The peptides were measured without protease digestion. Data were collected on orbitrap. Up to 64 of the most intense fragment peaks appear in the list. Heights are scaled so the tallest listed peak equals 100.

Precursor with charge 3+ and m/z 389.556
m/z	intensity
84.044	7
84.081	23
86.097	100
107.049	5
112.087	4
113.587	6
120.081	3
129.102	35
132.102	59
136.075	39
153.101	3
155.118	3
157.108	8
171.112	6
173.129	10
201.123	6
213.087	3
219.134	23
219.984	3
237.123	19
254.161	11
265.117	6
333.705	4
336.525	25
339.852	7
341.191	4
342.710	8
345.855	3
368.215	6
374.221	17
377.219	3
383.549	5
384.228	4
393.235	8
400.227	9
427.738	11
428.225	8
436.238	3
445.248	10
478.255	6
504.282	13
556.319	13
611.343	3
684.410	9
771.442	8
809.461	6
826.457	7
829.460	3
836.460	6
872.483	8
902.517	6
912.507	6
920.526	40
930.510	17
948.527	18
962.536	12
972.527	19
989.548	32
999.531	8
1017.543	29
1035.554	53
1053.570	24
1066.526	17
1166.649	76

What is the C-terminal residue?
Leucine or isoleucine (L/I).

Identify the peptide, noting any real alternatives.
RPSSKKTYSL
Posterior probability: 0.99

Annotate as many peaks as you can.
Imm-K-NH3 (84.081); Imm-L/I (86.097); Imm-R-NH3 (112.087); y1 (132.102); Imm-Y (136.075); y2-H2O (201.123); y2 (219.134); int TY-CO (237.123); b2 (254.161); int TY (265.117); b6-H2O^2+ (333.705); b3 (341.191); b6^2+ (342.710); precursor-H2O^3+ (383.549); b7-H2O^2+ (384.228); b7^2+ (393.235); a4 (400.227); b4 (428.225); b5 (556.319); y5 (611.343); b6 (684.410); y7 (826.457); a8 (920.526); b8-H2O (930.510); b8 (948.527); b9-H2O (1017.543); b9 (1035.554); precursor (1166.649)

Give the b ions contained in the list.
b2, b3, b4, b5, b6, b7, b8 and b9.